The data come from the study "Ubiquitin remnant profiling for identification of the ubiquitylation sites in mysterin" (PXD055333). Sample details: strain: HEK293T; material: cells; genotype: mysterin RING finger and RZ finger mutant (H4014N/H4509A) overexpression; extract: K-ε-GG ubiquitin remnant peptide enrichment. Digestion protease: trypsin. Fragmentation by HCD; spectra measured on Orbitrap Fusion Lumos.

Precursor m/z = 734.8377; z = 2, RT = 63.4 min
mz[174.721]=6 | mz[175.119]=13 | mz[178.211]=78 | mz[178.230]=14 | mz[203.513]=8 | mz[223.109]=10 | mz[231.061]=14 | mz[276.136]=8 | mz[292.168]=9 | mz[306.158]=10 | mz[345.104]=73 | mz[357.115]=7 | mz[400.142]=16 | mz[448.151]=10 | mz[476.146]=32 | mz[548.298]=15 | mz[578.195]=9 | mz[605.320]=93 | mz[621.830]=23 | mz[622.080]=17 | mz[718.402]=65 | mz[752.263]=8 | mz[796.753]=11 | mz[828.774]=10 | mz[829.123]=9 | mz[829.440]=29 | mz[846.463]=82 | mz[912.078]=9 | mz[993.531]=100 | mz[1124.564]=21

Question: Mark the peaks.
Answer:
  175.12 y1 +R
  306.16 y2 +M
  548.30 y3 +K(+114.04)
  605.32 y4 +G
  718.40 y5 +I
  846.46 y6 +Q
  993.53 y7 +F
  1124.56 y8 +M
  231.06 b2 +DD
  345.10 b3 +N
  476.15 b4 +M
  829.44 y6-NH3
  448.15 a4
  276.14 int(FQ)

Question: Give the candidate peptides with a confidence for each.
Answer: DDNMFQIGK(+114.04)MR (prob. 0.99)

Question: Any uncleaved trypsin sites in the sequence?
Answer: None present.

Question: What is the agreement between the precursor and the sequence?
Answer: The error is +0.7 ppm relative to the theoretical m/z of 734.8372.